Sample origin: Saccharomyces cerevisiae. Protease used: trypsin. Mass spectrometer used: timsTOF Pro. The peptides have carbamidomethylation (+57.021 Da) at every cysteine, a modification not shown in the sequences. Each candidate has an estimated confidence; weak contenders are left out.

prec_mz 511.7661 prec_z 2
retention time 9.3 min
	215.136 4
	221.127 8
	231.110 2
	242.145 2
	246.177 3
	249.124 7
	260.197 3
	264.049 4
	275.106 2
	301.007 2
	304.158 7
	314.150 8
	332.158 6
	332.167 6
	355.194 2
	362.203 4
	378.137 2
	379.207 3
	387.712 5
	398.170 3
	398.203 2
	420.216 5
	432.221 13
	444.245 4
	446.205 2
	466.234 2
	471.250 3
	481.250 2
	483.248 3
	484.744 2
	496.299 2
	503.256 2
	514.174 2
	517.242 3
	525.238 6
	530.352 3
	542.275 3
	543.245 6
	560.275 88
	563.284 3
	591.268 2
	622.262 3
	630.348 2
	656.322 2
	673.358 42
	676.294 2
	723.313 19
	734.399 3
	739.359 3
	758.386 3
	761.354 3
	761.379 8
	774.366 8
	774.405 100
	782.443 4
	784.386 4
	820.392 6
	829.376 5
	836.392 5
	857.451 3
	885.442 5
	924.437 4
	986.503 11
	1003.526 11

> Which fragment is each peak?
int TI 215.136
a2 221.127
b2-H2O 231.110
b2 249.124
y2 304.158
b3-H2O 332.158
y6 2+ 387.712
y3 432.221
int TTIQ 444.245
int TIQQ 471.250
precursor-NH3 2+ 503.256
y4-H2O 542.275
y4-NH3 543.245
y4 560.275
y5-NH3 656.322
y5 673.358
y6 774.405
y7-H2O 857.451

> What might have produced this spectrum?
FTTIQQER (0.99)

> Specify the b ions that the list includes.
b2.

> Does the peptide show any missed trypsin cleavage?
The peptide contains none.

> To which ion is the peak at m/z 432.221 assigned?
The ion y3 accounts for m/z 432.221: the last 3 residues (QER), charge 1+.